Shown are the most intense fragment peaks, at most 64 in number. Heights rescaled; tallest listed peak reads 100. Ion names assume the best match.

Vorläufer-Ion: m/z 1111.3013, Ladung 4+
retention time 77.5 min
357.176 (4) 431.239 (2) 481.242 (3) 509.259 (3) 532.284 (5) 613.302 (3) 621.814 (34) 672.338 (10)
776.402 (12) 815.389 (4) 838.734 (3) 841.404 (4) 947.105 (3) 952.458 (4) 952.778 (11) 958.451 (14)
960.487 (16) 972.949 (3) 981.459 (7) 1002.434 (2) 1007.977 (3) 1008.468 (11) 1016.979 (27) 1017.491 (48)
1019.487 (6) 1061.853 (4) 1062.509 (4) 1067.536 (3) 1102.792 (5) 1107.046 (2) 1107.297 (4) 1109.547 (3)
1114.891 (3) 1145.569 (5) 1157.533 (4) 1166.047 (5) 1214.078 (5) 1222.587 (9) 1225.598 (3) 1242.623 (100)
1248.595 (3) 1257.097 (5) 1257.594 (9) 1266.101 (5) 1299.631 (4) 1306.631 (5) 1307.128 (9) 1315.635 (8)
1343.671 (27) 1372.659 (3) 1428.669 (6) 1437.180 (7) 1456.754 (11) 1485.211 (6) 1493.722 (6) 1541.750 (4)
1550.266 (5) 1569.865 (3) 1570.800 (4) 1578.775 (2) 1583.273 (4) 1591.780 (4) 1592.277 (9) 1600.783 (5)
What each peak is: [(431.239, "y3 +QQR"), (532.284, "y4 +T"), (776.402, "y6 +PF"), (960.487, "y8 +PS"), (509.259, "y9(2+) +G"), (1145.569, "y10 +Q"), (1242.623, "y11 +P"), (621.814, "y11(2+)"), (1343.671, "y12 +T"), (672.338, "y12(2+)"), (1456.754, "y13 +L"), (981.459, "b17(2+)"), (1016.979, "b18(2+) +A"), (1166.047, "b21(2+) +PSN"), (1222.587, "b22(2+) +L"), (815.389, "b22(3+)"), (1266.101, "b23(2+) +S"), (1315.635, "b24(2+) +V"), (1372.659, "b25(2+) +N"), (1437.180, "b26(2+) +E"), (958.451, "b26(3+)"), (1493.722, "b27(2+) +L"), (1550.266, "b28(2+) +L"), (1600.783, "b29(2+) +T"), (1067.536, "b29(3+)"), (1225.598, "y11-NH3"), (613.302, "y11-NH3(2+)"), (1002.434, "b8-NH3"), (972.949, "b17-NH3(2+)"), (1007.977, "b18-H2O(2+)"), (1008.468, "b18-NH3(2+)"), (1157.533, "b21-NH3(2+)"), (1214.078, "b22-NH3(2+)"), (1257.097, "b23-H2O(2+)"), (1257.594, "b23-NH3(2+)"), (1306.631, "b24-H2O(2+)"), (1307.128, "b24-NH3(2+)"), (1428.669, "b26-NH3(2+)"), (1485.211, "b27-NH3(2+)"), (1541.750, "b28-NH3(2+)"), (1591.780, "b29-H2O(2+)"), (1592.277, "b29-NH3(2+)"), (1107.046, "precursor-NH3(4+)"), (357.176, "int IQD"), (1107.297, "precursor-NH3(4+) isotope")]
Best candidate: QFYHSIQDLSGGSRQQEAPSNLSVNELLTPQGPSPFTQQR (90%)
Chemical formula: C192H297N57O65
Calculated mass: 4441.1687 Da
Share of listed intensity explained: 78%
Protein: Serine/threonine-protein kinase A-Raf (Araf, P04627)
Position in protein: 153-192
Species: Mus musculus
Neutral mass: 4441.176 Da
Order not shown by the fragments: Q1-E17, P19-N21, P33-S34, P35-F36, Q38-R40

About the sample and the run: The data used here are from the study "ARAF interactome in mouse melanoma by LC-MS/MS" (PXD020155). Sample origin: Mus musculus. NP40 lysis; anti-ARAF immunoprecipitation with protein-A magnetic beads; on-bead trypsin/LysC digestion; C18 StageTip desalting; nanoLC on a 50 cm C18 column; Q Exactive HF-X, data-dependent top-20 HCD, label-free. Conditions of this sample: strain: NRAS-mutated mouse melanoma cells; material: cultured melanoma cells; medium: HAM F-12 with 10% fetal bovine serum; extract: anti-ARAF immunoprecipitation, on-bead tryptic digest. Protein cleavage by trypsin. For these measurements the instrument was Q Exactive HF-X and fragmentation was done by HCD.